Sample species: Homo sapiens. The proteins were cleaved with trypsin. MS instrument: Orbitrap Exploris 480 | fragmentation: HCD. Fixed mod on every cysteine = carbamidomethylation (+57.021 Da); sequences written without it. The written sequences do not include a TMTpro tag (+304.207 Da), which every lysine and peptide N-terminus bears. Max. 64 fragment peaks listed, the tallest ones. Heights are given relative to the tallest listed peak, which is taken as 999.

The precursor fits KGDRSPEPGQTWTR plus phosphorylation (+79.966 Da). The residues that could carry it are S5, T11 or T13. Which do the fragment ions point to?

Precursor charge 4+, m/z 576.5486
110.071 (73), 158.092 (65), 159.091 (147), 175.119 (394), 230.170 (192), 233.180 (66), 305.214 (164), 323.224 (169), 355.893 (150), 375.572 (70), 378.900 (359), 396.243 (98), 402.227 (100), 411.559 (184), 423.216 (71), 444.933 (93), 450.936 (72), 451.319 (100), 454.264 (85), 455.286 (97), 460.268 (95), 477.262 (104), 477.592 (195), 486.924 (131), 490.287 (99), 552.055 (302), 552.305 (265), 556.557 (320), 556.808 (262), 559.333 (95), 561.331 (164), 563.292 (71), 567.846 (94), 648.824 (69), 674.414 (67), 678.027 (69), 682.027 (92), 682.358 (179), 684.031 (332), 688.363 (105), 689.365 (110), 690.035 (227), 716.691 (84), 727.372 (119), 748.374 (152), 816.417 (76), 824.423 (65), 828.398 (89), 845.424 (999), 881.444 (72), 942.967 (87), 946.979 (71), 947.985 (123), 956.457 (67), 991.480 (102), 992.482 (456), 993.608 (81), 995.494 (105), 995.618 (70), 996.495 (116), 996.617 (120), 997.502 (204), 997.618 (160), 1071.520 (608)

Assigned site S5: KGDRS(+79.97)PEPGQTWTR. Looking at b5+++ at 411.559, y7+ at 845.424 and y9+ at 1071.520, the match is with S5, not with T11. Ion evidence (b5+++ at 411.559, y7+ at 845.424 and y9+ at 1071.520) fits S5, not T13.

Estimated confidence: confident, 98%
Explained peaks: 845.424 y7+, 1071.520 y9+, 175.119 y1+, 552.055 p-H3PO4++++, 552.305 p-H3PO4++++ isotope, 411.559 b5+++, 305.214 cleaved tag, 748.374 y6+, 355.893 b4+++, 159.091 imm(W), 486.924 b7+++, 455.286 b3++, 567.846 b5-H3PO4++, 828.398 y7-NH3+, 563.292 y4+, 423.216 y7++, 648.824 y11-H3PO4++, 956.457 y8-H2O+, 158.092 y1-NH3+